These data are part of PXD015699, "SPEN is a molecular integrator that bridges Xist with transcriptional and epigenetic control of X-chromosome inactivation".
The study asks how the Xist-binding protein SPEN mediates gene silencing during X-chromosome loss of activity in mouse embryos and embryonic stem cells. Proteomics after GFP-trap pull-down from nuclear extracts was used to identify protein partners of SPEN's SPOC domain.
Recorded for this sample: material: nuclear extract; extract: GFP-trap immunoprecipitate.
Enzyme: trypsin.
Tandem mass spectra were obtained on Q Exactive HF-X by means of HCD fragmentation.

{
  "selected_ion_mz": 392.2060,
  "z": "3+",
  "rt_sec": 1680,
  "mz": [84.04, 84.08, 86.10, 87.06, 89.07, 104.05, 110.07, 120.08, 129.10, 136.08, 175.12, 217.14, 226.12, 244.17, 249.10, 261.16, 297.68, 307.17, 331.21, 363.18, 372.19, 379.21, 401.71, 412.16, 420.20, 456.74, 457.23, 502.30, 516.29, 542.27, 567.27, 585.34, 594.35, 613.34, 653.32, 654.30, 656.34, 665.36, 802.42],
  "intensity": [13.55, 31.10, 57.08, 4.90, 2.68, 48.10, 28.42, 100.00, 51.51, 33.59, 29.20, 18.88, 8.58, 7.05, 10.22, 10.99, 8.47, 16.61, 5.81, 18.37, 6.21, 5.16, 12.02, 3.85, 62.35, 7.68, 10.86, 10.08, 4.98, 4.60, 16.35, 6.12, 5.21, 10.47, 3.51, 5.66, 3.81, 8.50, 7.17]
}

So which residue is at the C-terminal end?
Lysine, written K.

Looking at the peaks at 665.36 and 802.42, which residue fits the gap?
Gap: 137.06 | Match: histidine (H) | Residue mass: 137.06

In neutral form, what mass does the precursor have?
It is 1173.596 Da, since (m/z − 1.00728) × 3 gives that value.

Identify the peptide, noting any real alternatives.
MLQHYLQNK (0.98)

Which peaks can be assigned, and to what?
84.04	Imm-Q-NH3
84.08	Imm-K-NH3
86.10	Imm-L/I
87.06	Imm-N
104.05	Imm-M
110.07	Imm-H
129.10	y1-H2O+
136.08	Imm-Y
217.14	a2+
261.16	y2+
372.19	y3-NH3+
379.21	internal LQH
401.71	y6++
502.30	y4+
542.27	internal LQHY
665.36	y5+
802.42	y6+

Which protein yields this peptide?
Nucleoporin NUP188 (Nup188, Q6ZQH8), residues 1497 to 1505.

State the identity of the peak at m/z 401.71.
The peak at m/z 401.71 is y6++: the last 6 residues (HYLQNK), charge 2+.

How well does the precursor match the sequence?
With a calculated m/z of 392.2061, the error comes to -0.2 ppm.